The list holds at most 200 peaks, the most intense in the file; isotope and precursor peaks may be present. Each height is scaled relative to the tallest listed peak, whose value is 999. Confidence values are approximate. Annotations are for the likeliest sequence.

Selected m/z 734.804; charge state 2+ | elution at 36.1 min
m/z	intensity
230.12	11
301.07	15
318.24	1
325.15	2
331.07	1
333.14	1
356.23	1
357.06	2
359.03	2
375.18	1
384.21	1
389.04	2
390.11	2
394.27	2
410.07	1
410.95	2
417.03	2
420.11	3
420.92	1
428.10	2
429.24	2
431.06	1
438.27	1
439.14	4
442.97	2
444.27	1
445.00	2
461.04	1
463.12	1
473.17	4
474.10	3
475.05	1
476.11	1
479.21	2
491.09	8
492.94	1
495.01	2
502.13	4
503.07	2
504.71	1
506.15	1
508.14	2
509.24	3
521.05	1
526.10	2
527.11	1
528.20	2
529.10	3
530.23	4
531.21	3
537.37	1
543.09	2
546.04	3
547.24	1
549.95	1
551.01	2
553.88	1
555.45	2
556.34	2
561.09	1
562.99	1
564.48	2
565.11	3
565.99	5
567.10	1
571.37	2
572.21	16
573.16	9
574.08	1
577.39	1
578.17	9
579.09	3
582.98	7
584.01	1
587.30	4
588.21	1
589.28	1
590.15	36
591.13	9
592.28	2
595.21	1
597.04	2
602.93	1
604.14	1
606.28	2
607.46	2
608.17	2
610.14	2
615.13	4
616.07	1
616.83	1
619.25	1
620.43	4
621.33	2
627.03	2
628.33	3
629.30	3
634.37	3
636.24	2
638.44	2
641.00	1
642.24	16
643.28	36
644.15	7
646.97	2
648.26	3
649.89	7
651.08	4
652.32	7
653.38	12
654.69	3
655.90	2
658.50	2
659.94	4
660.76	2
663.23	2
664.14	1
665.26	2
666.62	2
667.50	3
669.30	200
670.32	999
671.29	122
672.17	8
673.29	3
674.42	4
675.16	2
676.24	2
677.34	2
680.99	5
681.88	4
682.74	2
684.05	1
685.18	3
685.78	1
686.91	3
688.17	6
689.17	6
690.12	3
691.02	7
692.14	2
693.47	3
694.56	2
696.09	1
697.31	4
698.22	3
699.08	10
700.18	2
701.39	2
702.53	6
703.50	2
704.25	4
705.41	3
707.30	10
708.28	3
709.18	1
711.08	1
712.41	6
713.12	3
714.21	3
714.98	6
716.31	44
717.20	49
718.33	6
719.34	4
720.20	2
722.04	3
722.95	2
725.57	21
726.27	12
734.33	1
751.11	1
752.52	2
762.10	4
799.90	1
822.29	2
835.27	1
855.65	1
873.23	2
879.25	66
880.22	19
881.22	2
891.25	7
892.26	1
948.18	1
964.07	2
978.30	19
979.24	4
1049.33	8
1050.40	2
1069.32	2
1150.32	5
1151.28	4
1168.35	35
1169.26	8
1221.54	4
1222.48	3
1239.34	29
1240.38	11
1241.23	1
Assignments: y9 at 879.25, b6 at 590.15, b12 at 1168.35, b13 +A at 1239.34, parent-H2O++ at 725.57, b6 isotope at 591.13, y9 isotope at 880.22, b12 isotope at 1169.26, b13 isotope at 1240.38
First choice: GM(ox)NTAVGDEGGYAPN
Estimated probability: 90%
Lower-ranked matches: none found
Mods: oxidation on M2
Calculated monoisotopic mass: 1467.5936 Da
Bonds covered: 3 of 14
Species: Escherichia coli
Specificity: one end was not made by the enzyme
Residues whose order the peaks leave open: G1-V6, G7-Y12, P14-N15

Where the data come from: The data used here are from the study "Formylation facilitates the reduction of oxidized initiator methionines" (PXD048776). Sample source (organism): Escherichia coli. Recorded for this sample: method: C18 nanoLC, Orbitrap Fusion Lumos, positive mode, DDA CID. Cleaved with trypsin. Which fragmentation method? CID. Fragment m/z values are accurate only to about 0.5.